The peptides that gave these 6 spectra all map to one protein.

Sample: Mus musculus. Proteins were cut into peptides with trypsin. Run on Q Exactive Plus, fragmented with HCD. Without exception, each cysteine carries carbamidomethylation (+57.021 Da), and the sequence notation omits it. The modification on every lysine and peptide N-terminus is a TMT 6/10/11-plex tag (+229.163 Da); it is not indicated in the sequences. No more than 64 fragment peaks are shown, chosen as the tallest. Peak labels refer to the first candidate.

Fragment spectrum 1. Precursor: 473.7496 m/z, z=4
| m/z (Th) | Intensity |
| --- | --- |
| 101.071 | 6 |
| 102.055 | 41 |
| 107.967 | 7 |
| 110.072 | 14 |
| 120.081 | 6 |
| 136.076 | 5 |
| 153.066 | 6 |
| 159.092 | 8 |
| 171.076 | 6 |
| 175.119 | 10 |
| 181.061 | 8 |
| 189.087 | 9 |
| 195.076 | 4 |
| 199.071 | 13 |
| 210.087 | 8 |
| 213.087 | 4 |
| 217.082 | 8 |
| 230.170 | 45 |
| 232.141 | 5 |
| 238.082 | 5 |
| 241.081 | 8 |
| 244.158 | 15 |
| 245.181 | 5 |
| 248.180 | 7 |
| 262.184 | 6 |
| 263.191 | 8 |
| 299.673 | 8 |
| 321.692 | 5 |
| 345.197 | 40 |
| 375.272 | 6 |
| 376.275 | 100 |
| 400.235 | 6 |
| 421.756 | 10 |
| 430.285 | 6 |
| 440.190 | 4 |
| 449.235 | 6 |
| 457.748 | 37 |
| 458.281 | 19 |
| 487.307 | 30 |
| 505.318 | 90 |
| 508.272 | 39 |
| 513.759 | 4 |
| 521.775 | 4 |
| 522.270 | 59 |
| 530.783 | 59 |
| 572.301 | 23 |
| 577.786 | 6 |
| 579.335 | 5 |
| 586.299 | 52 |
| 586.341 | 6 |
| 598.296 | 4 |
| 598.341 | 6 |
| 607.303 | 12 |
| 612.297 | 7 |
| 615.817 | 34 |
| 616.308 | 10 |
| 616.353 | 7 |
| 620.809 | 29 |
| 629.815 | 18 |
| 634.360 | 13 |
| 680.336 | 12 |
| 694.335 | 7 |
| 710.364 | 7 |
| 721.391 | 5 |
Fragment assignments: 376.28 y1 | 505.32 y2 | 634.36 y3 | 721.39 y4 | 345.20 b1 | 458.28 b2 | 586.34 b3 | 400.24 b5²⁺ | 457.75 b6²⁺ | 522.27 b7²⁺ | 586.30 b8²⁺ | 629.82 b9²⁺ | 694.34 b10²⁺ | 487.31 y2-H2O | 244.16 y2-H2O²⁺ | 616.35 y3-H2O | 616.31 y8-H2O²⁺ | 449.24 b6-NH3²⁺ | 513.76 b7-NH3²⁺ | 577.79 b8-NH3²⁺ | 620.81 b9-H2O²⁺ | 430.29 a2 | 189.09 int SE-CO | 199.07 int SE-H2O | 217.08 int SE | 101.07 immonium Q | 102.06 immonium E | 230.17 tag ion
Leading candidate: DLQGRDEQSEEK
Certainty: 0.99

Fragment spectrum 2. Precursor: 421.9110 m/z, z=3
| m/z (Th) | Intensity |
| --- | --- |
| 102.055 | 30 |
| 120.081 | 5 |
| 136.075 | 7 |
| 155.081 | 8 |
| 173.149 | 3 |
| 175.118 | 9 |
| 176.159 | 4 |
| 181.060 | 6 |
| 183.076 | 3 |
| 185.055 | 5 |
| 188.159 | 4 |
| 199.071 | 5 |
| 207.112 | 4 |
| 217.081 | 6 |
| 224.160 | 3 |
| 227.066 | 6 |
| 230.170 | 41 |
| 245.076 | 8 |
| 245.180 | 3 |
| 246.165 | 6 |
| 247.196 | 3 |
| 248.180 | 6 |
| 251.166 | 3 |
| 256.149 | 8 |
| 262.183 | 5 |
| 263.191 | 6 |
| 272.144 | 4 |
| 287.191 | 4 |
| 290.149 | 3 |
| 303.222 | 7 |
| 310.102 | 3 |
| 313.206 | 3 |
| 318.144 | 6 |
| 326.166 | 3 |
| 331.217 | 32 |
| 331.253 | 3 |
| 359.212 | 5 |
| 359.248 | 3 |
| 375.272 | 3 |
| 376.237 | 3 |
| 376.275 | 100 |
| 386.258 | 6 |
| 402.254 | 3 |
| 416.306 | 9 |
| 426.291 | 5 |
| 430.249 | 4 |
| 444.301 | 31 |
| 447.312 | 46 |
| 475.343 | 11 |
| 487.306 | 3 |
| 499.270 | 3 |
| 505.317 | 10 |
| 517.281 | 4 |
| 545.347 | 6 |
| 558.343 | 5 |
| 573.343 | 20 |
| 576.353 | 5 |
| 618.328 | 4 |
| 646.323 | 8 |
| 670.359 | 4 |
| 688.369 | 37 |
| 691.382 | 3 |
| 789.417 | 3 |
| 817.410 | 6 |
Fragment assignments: 376.28 y1 | 447.31 y2 | 224.16 y2²⁺ | 576.35 y3 | 691.38 y4 | 331.22 b1 | 444.30 b2 | 573.34 b3 | 688.37 b4 | 817.41 b5 | 359.25 y1-NH3 | 558.34 y3-H2O | 426.29 b2-H2O | 670.36 b4-H2O | 303.22 a1 | 416.31 a2 | 545.35 a3 | 789.42 a5 | 217.08 int ED-CO | 227.07 int ED-H2O | 245.08 int ED | 102.06 immonium E | 230.17 tag ion
Leading candidate: TLEDEAK
Certainty: 0.99

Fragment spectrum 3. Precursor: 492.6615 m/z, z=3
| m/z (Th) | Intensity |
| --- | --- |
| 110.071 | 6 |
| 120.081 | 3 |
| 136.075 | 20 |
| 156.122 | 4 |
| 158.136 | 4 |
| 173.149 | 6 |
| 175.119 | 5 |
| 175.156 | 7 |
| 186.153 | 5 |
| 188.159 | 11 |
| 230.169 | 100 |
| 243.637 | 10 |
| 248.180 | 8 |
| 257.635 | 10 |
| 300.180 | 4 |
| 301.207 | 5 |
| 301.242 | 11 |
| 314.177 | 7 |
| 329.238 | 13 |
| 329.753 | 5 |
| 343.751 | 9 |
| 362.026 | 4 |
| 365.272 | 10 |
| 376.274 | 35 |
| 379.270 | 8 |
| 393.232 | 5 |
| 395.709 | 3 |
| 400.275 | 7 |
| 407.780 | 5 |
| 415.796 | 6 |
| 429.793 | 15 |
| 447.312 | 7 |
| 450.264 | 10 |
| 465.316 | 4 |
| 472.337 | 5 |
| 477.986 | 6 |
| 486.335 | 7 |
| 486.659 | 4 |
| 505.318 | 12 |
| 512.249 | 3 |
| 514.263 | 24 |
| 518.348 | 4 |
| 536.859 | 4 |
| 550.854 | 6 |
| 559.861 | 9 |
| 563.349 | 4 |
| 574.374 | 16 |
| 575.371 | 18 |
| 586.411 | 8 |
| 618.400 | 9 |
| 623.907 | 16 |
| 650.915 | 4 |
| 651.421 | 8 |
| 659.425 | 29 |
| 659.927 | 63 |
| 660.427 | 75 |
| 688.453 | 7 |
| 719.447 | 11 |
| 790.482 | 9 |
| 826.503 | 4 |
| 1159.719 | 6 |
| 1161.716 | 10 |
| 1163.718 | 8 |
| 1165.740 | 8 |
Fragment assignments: 376.27 y1 | 505.32 y2 | 618.40 y3 | 719.45 y4 | 790.48 y5 | 574.37 y6²⁺ | 329.24 b1 | 343.75 b2²⁺ | 379.27 b3²⁺ | 429.79 b4²⁺ | 486.34 b5²⁺ | 550.85 b6²⁺ | 301.24 a1 | 486.66 p-H2O³⁺ | 230.17 tag ion
Leading candidate: VKATLEK
Certainty: 0.99

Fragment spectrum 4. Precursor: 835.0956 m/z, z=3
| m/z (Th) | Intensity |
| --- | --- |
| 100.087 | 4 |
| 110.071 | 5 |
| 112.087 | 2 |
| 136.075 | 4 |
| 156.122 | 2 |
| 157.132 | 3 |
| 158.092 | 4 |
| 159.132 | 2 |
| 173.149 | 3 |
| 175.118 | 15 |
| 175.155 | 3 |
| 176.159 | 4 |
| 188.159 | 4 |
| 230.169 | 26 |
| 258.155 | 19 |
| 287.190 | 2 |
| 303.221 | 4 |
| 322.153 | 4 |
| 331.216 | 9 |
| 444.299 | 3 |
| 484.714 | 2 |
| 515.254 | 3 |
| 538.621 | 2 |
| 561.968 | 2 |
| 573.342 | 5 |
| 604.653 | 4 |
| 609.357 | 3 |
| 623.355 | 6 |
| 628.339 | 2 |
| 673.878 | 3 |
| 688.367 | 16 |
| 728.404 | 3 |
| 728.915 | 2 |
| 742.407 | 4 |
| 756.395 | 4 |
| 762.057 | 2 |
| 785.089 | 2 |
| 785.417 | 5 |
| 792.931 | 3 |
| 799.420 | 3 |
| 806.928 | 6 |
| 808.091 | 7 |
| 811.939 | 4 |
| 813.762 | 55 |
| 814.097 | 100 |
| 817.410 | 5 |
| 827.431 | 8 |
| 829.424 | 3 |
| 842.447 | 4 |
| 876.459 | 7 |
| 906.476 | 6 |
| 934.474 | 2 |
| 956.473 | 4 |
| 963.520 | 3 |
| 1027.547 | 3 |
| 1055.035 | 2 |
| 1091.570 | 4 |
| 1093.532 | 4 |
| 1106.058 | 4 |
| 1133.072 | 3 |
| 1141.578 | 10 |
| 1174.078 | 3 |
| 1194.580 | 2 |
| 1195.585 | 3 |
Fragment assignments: 175.12 y1 | 322.15 y2 | 331.22 b1 | 444.30 b2 | 573.34 b3 | 688.37 b4 | 817.41 b5 | 623.36 b7²⁺ | 673.88 b8²⁺ | 742.41 b9²⁺ | 806.93 b10²⁺ | 842.45 b11²⁺ | 906.48 b12²⁺ | 1091.57 b15²⁺ | 158.09 y1-NH3 | 258.16 y2-CH4SO | 515.25 y4-CH4SO | 628.34 y5-CH4SO | 756.40 y6-CH4SO | 827.43 y7-CH4SO | 956.47 y8-CH4SO | 1093.53 y9-CH4SO | 1194.58 y10-CH4SO | 799.42 y11-H2O²⁺ | 303.22 a1 | 813.76 p-CH4SO³⁺ | 829.42 p-NH3³⁺ | 110.07 immonium H | 112.09 immonium R-NH3 | 230.17 tag ion | 814.10 p-CH4SO³⁺ M+1 | 1195.59 y10-CH4SO M+1
Leading candidate: TLEDEAKTHEAQIQEM[Oxidation]R
Certainty: 0.99

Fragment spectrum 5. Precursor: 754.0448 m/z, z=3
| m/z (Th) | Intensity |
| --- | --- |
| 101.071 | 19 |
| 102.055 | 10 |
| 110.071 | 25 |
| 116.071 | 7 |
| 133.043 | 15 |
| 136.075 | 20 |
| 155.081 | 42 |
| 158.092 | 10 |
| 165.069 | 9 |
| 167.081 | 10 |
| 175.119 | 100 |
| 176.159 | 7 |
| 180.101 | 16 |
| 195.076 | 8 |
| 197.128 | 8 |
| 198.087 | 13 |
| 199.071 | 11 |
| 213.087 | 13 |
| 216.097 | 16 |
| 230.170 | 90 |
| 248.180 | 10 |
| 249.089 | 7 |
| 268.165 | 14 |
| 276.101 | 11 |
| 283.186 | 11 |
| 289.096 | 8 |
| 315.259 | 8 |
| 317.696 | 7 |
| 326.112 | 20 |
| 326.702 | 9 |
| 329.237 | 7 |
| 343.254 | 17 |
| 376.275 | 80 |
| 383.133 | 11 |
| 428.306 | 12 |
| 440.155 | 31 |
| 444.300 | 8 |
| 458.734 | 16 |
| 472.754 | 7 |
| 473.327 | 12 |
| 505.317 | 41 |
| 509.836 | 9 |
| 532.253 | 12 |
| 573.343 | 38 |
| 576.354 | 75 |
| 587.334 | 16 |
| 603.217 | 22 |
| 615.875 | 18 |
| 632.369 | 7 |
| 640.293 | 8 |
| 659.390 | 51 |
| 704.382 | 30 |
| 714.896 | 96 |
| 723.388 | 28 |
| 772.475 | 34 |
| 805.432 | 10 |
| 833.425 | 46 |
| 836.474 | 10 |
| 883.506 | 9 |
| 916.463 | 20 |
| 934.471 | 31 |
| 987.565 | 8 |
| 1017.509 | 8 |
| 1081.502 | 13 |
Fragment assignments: 376.28 y1 | 505.32 y2 | 576.35 y3 | 723.39 y4 | 836.47 y5 | 343.25 b1 | 444.30 b2 | 573.34 b3 | 704.38 b4 | 833.43 b5 | 934.47 b6 | 1081.50 b7 | 659.39 y4-CH4SO | 772.48 y5-CH4SO | 987.57 y7-CH4SO | 916.46 b6-H2O | 1017.51 b7-CH4SO | 315.26 a1 | 805.43 a5 | 101.07 immonium Q | 102.06 immonium E | 230.17 tag ion
Leading candidate: LTEMETM[Oxidation]QSQLM[Oxidation]AEK
Certainty: 0.99

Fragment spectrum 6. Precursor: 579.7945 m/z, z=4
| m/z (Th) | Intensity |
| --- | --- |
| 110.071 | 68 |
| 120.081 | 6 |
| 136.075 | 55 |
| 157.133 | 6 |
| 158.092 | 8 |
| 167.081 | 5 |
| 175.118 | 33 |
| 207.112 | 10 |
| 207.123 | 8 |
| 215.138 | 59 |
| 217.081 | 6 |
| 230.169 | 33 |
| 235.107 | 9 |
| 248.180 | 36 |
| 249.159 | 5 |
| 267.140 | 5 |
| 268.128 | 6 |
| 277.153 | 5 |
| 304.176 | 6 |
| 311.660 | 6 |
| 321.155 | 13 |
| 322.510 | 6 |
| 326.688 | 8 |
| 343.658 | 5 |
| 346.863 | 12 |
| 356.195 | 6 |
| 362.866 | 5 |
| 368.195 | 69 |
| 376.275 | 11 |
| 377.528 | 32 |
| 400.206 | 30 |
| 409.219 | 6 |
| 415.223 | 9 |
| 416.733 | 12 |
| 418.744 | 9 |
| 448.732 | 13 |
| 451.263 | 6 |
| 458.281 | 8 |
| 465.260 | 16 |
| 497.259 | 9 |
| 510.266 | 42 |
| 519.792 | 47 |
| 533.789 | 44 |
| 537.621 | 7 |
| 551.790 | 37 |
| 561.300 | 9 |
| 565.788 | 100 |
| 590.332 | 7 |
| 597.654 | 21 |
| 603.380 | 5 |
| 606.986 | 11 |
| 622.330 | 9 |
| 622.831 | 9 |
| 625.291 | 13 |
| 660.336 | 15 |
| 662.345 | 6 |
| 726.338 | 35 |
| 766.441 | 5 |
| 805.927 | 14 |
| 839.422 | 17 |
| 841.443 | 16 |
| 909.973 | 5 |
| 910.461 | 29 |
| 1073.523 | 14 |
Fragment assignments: 175.12 y1 | 409.22 y3 | 510.27 y4 | 625.29 y5 | 726.34 y6 | 839.42 y7 | 910.46 y8 | 1073.52 y9 | 326.69 b3²⁺ | 400.21 b4²⁺ | 267.14 b4³⁺ | 448.73 b5²⁺ | 497.26 b6²⁺ | 565.79 b7²⁺ | 377.53 b7³⁺ | 622.33 b8²⁺ | 415.22 b8³⁺ | 660.34 b15³⁺ | 158.09 y1-NH3 | 321.16 y2-NH3 | 207.11 int YA-CO | 215.14 int IT | 217.08 int TD | 235.11 int YA | 249.16 int IY-CO | 277.15 int IY | 110.07 immonium H | 136.08 immonium Y | 230.17 tag ion | 622.83 b8²⁺ M+1
Leading candidate: RHEM[Oxidation]PPHIYAITDTAYR
Certainty: 0.99

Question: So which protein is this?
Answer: Myosin-9 (Myh9, Q8VDD5).